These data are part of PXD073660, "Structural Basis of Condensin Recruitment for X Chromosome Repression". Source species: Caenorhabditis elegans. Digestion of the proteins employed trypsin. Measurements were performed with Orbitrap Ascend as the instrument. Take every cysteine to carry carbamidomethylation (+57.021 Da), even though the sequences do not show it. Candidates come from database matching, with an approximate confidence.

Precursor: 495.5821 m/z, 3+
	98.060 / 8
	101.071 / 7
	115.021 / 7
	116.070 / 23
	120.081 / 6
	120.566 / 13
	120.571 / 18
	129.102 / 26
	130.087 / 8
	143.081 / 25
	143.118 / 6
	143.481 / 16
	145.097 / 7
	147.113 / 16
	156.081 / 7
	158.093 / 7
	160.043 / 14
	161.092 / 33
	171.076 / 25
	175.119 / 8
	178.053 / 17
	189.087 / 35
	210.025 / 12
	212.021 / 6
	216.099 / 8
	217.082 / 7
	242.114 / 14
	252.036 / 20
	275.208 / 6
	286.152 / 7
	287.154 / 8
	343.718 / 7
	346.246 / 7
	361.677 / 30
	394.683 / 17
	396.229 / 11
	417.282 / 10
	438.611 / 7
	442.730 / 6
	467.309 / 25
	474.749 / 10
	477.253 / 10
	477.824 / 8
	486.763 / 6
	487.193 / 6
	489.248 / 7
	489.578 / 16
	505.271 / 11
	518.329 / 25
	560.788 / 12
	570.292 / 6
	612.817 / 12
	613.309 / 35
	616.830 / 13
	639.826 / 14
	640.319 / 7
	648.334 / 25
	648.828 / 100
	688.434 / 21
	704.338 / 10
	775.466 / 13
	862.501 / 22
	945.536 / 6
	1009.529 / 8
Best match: STASQ(+0.98)M(+15.99)SSGITAAKK
Estimated confidence: likely, 75%
Close rivals: STASQM(+15.99)SSGITAAKK picked at isotope +1 (unlikely, 20%)
A deamidated peptide is hard to tell from a heavier isotope of the unmodified one.
Source protein: Mitotic chromosome and X-chromosome-associated protein mix-1 (mix-1, Q09591)
Location: 406-420
Measured neutral mass: 1483.724 Da
Assigned peaks, assuming the first: y1-H2O at 129.102, y1-NH3 at 130.087, int AA at 143.081, y1 at 147.113, a2 at 161.092, b2-H2O at 171.076, b2 at 189.087, int SQ(+0.98) at 217.082, b3-H2O at 242.114, y2 at 275.208, y3 at 346.246, y4 at 417.282, prec-H2O+++ at 489.578, y10++ at 505.271, y5 at 518.329, y11-H2O++ at 560.788, y12++ at 613.309, y13-CH4SO++ at 616.830, y13-H2O++ at 639.826, y13-NH3++ at 640.319, y13++ at 648.828, y7 at 688.434, y8 at 775.466, y9 at 862.501, y10-CH4SO at 945.536, y10 at 1009.529